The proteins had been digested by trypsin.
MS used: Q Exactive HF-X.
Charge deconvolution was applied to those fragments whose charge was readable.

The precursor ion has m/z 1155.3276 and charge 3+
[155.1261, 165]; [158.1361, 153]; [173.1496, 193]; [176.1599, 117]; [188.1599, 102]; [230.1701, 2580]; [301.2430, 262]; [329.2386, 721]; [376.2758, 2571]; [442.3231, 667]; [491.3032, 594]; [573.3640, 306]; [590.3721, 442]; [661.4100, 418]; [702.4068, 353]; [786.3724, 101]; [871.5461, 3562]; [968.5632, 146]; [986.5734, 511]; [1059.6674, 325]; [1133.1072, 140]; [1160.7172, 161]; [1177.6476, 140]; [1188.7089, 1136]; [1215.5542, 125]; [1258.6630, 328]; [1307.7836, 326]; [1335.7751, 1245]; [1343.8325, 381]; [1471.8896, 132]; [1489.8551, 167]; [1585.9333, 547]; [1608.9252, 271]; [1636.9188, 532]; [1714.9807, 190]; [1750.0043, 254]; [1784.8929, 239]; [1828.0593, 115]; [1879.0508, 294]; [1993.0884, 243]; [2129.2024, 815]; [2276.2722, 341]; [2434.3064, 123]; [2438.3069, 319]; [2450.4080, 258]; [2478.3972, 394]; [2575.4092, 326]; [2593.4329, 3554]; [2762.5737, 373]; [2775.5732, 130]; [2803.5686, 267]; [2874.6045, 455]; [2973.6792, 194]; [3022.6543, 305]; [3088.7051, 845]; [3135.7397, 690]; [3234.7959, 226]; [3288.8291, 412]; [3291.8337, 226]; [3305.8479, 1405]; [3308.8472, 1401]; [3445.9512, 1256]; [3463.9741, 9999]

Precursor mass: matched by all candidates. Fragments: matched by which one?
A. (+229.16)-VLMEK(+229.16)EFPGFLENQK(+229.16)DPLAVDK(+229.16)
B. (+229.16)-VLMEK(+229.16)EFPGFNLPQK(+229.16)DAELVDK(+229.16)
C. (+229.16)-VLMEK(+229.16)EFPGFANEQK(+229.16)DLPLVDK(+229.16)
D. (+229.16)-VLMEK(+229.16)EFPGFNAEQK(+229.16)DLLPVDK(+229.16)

A - (+229.16)-VLMEK(+229.16)EFPGFLENQK(+229.16)DPLAVDK(+229.16).

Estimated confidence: 99%
Annotated peaks: y1 +K(+229.16) = 376.28, y2 +D = 491.30, y3 +V = 590.37, y4 +A = 661.41, y6 +PL = 871.55, y7 +D = 986.57, y8 +K(+229.16) = 1343.83, y9 +Q = 1471.89, y10 +N = 1585.93, y11 +E = 1714.98, y12 +L = 1828.06, y15 +PGF = 2129.20, y16 +F = 2276.27, y18 +K(+229.16)E = 2762.57, y20 +ME = 3022.65, y21 +L = 3135.74, b1 +(+229.16)-V = 329.24, b2 +L = 442.32, b3 +M = 573.36, b4 +E = 702.41, b5 +K(+229.16) = 1059.67, b6 +E = 1188.71, b7 +F = 1335.78, b9 +PG = 1489.86, b10 +F = 1636.92, b11 +L = 1750.00, b12 +E = 1879.05, b13 +N = 1993.09, b15 +QK(+229.16) = 2478.40, b16 +D = 2593.43, b18 +PL = 2803.57, b19 +A = 2874.60, b20 +V = 2973.68, b21 +D = 3088.71, y7-H2O = 968.56, b16-H2O = 2575.41, a1 = 301.24, a6 = 1160.72, a7 = 1307.78, a10 = 1608.93, a15 = 2450.41, a18 = 2775.57, parent = 3463.97, intact tag = 230.17